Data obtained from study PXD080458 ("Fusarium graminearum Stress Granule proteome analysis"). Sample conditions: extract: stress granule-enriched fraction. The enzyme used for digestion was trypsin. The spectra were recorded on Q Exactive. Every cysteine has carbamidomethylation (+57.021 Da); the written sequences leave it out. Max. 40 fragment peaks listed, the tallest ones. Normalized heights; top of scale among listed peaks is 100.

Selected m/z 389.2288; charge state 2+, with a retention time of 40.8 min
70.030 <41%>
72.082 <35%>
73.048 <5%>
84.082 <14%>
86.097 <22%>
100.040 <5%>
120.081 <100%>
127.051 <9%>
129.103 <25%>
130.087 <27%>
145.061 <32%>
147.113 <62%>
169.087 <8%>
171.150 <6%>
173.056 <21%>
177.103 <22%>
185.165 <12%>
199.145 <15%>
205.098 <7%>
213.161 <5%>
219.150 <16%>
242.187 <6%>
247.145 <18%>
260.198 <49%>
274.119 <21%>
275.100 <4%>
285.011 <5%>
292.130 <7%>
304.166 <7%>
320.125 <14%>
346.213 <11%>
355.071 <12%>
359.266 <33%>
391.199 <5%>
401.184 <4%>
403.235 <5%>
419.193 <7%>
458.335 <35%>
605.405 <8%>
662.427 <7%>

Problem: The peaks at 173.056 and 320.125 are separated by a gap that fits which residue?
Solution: The gap comes to 147.069. The residue that fits is phenylalanine (F), residue mass 147.068.

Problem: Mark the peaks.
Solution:
72.082 → imm V
84.082 → imm K-NH3
86.097 → imm L/I
120.081 → imm F
129.103 → y1-H2O
130.087 → y1-NH3
145.061 → a2
147.113 → y1
171.150 → int VV-CO
173.056 → b2
177.103 → int GF-CO
185.165 → int VI-CO
199.145 → int VV
205.098 → int GF
213.161 → int VI
219.150 → int FV-CO
242.187 → y2-H2O
247.145 → int FV
260.198 → y2
292.130 → a3
304.166 → int GFV
320.125 → b3
346.213 → int FVV
359.266 → y3
391.199 → a4
401.184 → b4-H2O
403.235 → int GFVV
419.193 → b4
458.335 → y4
605.405 → y5
662.427 → y6

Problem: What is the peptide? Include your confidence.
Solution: DGFVVIK
How sure: 99%

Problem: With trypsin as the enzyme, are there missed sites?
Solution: No missed cleavages.

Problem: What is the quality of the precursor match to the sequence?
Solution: By calculation the m/z is 389.2289, which means an error of -0.2 ppm.

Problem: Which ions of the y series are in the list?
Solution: y1, y2, y3, y4, y5 and y6.